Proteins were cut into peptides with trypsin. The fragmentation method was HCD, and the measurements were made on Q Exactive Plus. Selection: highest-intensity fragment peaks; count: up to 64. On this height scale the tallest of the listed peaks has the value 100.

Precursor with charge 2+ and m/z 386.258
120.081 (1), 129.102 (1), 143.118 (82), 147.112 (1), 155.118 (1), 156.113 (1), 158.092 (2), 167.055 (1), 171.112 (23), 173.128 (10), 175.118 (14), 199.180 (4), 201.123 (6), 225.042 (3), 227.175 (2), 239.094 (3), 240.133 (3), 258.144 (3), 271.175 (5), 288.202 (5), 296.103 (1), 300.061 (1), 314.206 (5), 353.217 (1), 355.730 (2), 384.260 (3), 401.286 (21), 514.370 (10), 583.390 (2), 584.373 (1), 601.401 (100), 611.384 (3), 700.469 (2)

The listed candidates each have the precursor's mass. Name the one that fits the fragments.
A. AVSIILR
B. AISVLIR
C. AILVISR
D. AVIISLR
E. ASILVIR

A

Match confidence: near certain, 99%
Fragment assignments: {"143.118": "a2", "158.092": "y1-NH3", "171.112": "b2", "173.128": "int SI-CO", "175.118": "y1", "199.180": "int II-CO", "201.123": "int SI", "227.175": "int II", "240.133": "b3-H2O", "258.144": "b3", "271.175": "y2-NH3", "288.202": "y2", "314.206": "int SII", "353.217": "b4-H2O", "384.260": "y3-NH3", "401.286": "y3", "514.370": "y4", "583.390": "y5-H2O", "584.373": "y5-NH3", "601.401": "y5", "700.469": "y6"}